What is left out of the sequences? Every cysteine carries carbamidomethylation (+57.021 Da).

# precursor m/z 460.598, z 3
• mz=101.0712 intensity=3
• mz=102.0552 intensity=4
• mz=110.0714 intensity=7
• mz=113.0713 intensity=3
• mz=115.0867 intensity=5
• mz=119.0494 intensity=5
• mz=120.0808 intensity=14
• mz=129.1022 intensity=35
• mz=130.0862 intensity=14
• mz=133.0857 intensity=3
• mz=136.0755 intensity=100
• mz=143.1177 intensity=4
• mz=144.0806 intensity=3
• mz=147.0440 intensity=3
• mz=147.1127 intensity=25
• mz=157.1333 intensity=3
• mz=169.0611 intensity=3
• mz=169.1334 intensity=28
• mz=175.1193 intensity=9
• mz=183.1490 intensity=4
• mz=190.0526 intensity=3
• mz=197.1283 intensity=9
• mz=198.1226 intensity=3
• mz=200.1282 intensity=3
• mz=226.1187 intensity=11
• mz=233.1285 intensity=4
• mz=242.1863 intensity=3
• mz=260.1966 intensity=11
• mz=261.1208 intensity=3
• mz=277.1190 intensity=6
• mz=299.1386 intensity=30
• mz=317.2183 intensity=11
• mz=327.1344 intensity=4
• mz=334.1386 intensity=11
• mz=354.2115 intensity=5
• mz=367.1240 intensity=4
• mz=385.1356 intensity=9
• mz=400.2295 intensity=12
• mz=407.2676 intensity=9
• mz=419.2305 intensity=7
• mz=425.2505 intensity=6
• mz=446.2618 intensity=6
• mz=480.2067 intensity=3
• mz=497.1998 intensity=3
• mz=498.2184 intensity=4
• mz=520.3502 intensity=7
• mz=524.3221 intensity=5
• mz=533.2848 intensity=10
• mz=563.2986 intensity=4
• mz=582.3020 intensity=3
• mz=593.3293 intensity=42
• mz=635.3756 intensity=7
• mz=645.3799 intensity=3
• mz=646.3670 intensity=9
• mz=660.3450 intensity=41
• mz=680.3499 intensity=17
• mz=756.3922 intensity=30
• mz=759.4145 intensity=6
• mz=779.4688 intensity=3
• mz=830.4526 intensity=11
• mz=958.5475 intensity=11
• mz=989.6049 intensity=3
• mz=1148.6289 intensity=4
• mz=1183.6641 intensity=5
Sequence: PVPQKAVPYPQR
Match confidence: 99%
Molecular formula: C64H102N18O16
Theoretical neutral mass: 1378.7721 Da
Backbone bonds with an ion: 8 of 11
Source protein: Beta-casein (CSN2, P02666)
Protein positions: 187-198
Taxon: Bos taurus
Precursor neutral mass: 1378.772 Da
Specificity: one end was not made by the enzyme
Order taken from the database: P1-V2, P3-Q4, P10-Q11
Interpreted peaks: 175.1193 y(1) | 400.2295 y(3) | 563.2986 y(4) | 660.3450 y(5) | 759.4145 y(6) | 830.4526 y(7) | 958.5475 y(8) | 1183.6641 y(10) | 197.1283 b(2) | 169.1334 a(2) | 354.2115 int PQK | 425.2505 int PQKA | 524.3221 int PQKAV | 101.0712 imm(Q) | 136.0755 imm(Y)

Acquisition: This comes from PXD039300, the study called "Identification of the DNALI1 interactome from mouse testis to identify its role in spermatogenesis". In terms of species, the sample is from Mus musculus. The protease used was trypsin. These are deconvoluted peaks, so an ion of higher charge, the precursor included, can appear at its 1+ m/z.